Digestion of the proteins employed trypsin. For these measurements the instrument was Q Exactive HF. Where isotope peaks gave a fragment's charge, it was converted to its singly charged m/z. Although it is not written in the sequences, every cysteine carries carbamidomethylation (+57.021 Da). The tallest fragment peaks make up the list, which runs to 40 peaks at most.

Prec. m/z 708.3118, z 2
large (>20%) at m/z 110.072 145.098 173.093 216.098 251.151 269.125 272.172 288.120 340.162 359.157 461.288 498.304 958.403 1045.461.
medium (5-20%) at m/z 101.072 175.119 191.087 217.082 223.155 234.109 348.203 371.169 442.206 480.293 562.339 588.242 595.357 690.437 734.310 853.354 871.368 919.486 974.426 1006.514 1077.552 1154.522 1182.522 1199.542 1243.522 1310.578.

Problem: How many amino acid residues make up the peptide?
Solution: Its length is 13 residues.

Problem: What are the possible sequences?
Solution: TADAVSHYEAHQS
Probability: 0.99

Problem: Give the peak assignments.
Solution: 234.11 [y2+] | 371.17 [y3+] | 442.21 [y4+] | 734.31 [y6+] | 871.37 [y7+] | 958.40 [y8+] | 173.09 [b2+] | 288.12 [b3+] | 359.16 [b4+] | 974.43 [b9+] | 1045.46 [b10+] | 1182.52 [b11+] | 1310.58 [b12+] | 216.10 [y2-H2O+] | 217.08 [y2-NH3+] | 853.35 [y7-H2O+] | 145.10 [a2+] | 1154.52 [a11+] | 101.07 [Q immonium] | 110.07 [H immonium]